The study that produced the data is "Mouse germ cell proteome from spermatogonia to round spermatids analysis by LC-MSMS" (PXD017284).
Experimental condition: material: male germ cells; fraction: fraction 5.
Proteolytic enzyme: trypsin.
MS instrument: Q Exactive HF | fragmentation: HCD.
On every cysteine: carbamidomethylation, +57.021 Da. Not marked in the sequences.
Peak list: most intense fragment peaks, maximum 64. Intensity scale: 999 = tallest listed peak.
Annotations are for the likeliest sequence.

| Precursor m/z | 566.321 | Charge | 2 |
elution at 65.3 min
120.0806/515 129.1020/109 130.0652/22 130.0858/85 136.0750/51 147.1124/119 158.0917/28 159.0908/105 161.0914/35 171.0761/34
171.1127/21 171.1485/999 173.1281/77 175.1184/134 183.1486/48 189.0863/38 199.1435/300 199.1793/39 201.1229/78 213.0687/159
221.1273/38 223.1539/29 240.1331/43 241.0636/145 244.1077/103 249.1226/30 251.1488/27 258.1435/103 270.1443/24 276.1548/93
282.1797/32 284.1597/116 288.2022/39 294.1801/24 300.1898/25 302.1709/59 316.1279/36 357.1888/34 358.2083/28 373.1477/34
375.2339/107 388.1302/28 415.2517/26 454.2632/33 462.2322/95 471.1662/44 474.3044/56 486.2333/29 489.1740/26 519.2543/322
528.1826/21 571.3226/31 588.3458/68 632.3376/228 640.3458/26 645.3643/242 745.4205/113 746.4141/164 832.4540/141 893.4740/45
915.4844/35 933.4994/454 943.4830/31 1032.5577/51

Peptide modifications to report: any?
No.

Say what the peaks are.
m/z 147.1124: y1
m/z 276.1548: y2
m/z 462.2322: y3
m/z 519.2543: y4
m/z 632.3376: y5
m/z 745.4205: y6
m/z 832.4540: y7
m/z 933.4994: y8
m/z 199.1435: b2
m/z 300.1898: b3
m/z 129.1020: y1-18
m/z 130.0858: y1-17
m/z 258.1435: y2-18
m/z 915.4844: y8-18
m/z 282.1797: b3-18
m/z 171.1485: a2
m/z 161.0914: TS-28 internal
m/z 171.0761: TS-18 internal
m/z 171.1127: LG internal
m/z 173.1281: VT-28 internal
m/z 189.0863: TS internal
m/z 201.1229: VT internal
m/z 244.1077: GW internal
m/z 284.1597: TSL-18 internal
m/z 302.1709: TSL internal
m/z 316.1279: WE internal
m/z 357.1888: LGW internal
m/z 373.1477: GWE internal
m/z 415.2517: TSLL internal
m/z 486.2333: LGWE internal
m/z 159.0908: imm(W)

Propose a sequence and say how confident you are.
VVTSLLGWEK [0.99]

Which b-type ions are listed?
b2 and b3.

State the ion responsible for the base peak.
That's a2 at m/z 171.1485, in other words the first 2 residues (VV), charge 1+, minus CO.